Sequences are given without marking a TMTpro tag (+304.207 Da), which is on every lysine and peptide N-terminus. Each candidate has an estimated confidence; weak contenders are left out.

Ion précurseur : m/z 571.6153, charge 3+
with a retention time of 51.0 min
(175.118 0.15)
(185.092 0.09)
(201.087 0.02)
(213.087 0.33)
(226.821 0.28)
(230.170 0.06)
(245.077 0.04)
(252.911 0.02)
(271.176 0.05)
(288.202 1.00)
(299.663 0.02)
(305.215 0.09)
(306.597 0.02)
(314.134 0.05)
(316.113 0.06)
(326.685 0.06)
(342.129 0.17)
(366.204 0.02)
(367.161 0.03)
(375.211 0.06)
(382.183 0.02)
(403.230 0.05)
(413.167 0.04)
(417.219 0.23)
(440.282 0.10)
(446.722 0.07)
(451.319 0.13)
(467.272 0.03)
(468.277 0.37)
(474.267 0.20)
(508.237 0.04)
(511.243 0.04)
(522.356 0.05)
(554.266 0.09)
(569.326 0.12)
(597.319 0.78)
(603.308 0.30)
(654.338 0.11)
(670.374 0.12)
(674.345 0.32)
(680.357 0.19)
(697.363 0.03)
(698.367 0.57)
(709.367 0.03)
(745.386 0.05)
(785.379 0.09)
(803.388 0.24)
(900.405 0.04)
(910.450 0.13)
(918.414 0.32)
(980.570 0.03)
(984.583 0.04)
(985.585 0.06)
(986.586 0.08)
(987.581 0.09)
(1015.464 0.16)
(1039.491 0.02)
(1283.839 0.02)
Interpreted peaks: 175.118 y1 +R | 288.202 y2 +I | 403.230 y3 +D | 474.267 y4 +A | 603.308 y5 +E | 674.345 y6 +A | 803.388 y7 +E | 918.414 y8 +D | 1015.464 y9 +P | 508.237 y9++ | 468.277 b1 +Y | 597.319 b2 +E | 698.367 b3 +T | 910.450 b5 +PD | 1039.491 b6 +E | 271.176 y2-NH3 | 785.379 y7-H2O | 900.405 y8-H2O | 680.357 b3-H2O | 440.282 a1 | 569.326 a2 | 670.374 a3 | 185.092 int(PD-CO) | 201.087 int(EA) | 213.087 int(PD) | 245.077 int(DE) | 314.134 int(TPD) | 316.113 int(DEA) | 342.129 int(PDE) | 413.167 int(PDEA) | 305.215 tag ion
Best match: YETPDEAEADIR
Confidence: 99%
Also possible: none
Monoisotopic mass: 1711.8225 Da
Error: +0.9 ppm
Explained intensity: 78%
Bond coverage: 11 of 11
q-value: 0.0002
Precursor neutral mass: 1711.824 Da
Stretches of unproven order: none

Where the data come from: Digestion enzyme: trypsin. Acquisition instrument: Orbitrap Fusion Lumos.